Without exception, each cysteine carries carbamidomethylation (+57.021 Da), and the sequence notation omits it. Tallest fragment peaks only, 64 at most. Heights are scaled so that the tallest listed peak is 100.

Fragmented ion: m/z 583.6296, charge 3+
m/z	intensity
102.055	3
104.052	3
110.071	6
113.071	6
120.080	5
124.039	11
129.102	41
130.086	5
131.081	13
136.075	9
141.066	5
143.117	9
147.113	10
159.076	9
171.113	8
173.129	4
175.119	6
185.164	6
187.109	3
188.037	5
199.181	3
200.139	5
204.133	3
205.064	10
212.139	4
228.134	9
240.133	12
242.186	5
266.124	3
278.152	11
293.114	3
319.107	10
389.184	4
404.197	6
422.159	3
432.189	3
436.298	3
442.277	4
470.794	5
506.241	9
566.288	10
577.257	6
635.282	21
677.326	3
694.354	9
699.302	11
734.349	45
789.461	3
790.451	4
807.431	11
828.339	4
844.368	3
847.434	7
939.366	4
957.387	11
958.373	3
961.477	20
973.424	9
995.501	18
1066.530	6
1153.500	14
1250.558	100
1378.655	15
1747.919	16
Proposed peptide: GTVIKPPVEEYEEMK - 0.99
PTMs: none | Share of listed intensity explained: 45% | Cleavages seen: 9 of 14 | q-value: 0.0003
Fragment matches: 102.06 [imm(E)], 104.05 [imm(M)], 129.10 [y1-H2O], 130.09 [y1-NH3], 131.08 [a2], 136.08 [imm(Y)], 141.07 [b2-H2O], 147.11 [y1], 159.08 [b2], 240.13 [b3-H2O], 278.15 [y2], 389.18 [y3-H2O], 577.26 [y9²⁺], 699.30 [y5], 828.34 [y6], 939.37 [y7-H2O], 957.39 [y7], 1153.50 [y9], 1250.56 [y10], 1378.66 [y11]
Likely co-fragmented peptide: VAGMLQSFQGK, charge 2, m/z 583.31; its peaks: 171.11 [b2], 204.13 [y2], 228.13 [b3], 694.35 [y6], 807.43 [y7], 995.50 [y9], 1066.53 [y10]

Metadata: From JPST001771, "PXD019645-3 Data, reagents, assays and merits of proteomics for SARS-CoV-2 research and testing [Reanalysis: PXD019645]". Conditions of this sample: material: cells. The sample was digested using trypsin. Spectra were acquired on Orbitrap Fusion Lumos.